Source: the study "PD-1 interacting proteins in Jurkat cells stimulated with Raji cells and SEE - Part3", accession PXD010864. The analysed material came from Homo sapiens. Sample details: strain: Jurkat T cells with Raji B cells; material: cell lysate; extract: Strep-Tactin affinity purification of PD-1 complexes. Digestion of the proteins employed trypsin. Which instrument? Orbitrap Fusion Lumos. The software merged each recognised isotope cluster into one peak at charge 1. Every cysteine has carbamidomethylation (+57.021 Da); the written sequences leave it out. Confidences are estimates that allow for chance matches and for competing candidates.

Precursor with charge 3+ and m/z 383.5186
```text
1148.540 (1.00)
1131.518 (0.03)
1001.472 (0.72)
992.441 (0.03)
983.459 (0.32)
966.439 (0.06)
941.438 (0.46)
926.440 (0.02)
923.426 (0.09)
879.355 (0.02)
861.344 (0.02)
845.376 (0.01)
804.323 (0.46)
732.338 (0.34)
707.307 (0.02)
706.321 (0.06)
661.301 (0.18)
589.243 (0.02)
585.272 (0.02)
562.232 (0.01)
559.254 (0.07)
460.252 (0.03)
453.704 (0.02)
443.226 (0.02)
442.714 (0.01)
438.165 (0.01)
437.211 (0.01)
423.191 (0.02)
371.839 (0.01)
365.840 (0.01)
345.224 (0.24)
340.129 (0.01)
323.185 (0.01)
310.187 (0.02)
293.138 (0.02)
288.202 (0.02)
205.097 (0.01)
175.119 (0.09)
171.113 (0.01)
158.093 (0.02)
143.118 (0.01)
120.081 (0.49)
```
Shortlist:
1. FGAYIVDGLR with a calcium ion in place of two protons (+37.947 Da) (unlocalised) - 0.90
Measured neutral mass: 1147.534 Da
Peak labels: 120.08 (imm F), 143.12 (int. GL-CO), 158.09 (y1-NH3), 171.11 (int. GL), 175.12 (y1), 205.10 (b2), 288.20 (y2), 345.22 (y3), 437.21 (y7²⁺), 804.32 (b7), 861.34 (b8), 926.44 (y8-H2O), 983.46 (y9-H2O), 1001.47 (y9), 1148.54 (p)